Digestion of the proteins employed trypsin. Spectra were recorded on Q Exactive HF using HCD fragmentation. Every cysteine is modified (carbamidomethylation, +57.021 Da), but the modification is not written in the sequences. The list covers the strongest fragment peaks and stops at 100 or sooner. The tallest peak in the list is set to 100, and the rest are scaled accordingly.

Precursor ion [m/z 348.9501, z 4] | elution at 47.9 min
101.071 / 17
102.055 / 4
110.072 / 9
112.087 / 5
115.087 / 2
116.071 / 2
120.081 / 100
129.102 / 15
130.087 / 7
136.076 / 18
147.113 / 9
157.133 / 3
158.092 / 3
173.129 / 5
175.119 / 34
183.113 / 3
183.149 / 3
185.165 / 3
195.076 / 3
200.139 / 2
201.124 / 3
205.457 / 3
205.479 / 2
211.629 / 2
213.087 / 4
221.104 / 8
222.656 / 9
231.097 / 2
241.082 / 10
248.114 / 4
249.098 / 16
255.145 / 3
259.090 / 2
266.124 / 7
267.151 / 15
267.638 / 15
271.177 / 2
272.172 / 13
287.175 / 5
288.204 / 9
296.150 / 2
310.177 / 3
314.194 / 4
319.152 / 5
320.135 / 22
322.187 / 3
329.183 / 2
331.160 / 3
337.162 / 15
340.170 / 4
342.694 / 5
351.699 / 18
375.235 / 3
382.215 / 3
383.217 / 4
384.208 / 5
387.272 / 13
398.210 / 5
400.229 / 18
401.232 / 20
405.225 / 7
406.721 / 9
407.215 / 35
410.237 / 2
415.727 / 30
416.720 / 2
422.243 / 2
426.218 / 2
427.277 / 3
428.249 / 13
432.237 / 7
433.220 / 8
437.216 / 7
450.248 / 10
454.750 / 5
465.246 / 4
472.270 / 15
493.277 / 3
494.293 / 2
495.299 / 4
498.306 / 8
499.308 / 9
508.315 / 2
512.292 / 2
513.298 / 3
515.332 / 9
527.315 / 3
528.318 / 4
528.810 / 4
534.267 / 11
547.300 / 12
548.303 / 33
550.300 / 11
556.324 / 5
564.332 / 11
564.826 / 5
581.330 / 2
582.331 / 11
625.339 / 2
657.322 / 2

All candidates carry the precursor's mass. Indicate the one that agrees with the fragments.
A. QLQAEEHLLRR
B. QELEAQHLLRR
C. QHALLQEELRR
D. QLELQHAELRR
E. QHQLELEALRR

(C)

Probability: 0.99
Peaks accounted for: {"101.071": "a1", "102.055": "imm(E)", "110.072": "imm(H)", "112.087": "imm(R-NH3)", "158.092": "y1-NH3", "175.119": "y1", "222.656": "y3++", "248.114": "b2-H2O", "249.098": "b2-NH3", "266.124": "b2", "287.175": "y4++", "314.194": "y2-NH3", "319.152": "b3-H2O", "320.135": "b3-NH3", "322.187": "internal HAL", "337.162": "b3", "342.694": "y5-H2O++", "351.699": "y5++", "406.721": "y6-H2O++", "407.215": "y6-NH3++", "415.727": "y6++", "422.243": "y10+++", "427.277": "y3-NH3", "432.237": "b4-H2O", "433.220": "b4-NH3", "450.248": "b4", "472.270": "y7++", "528.810": "y8++", "556.324": "y4-NH3", "564.332": "y9++"}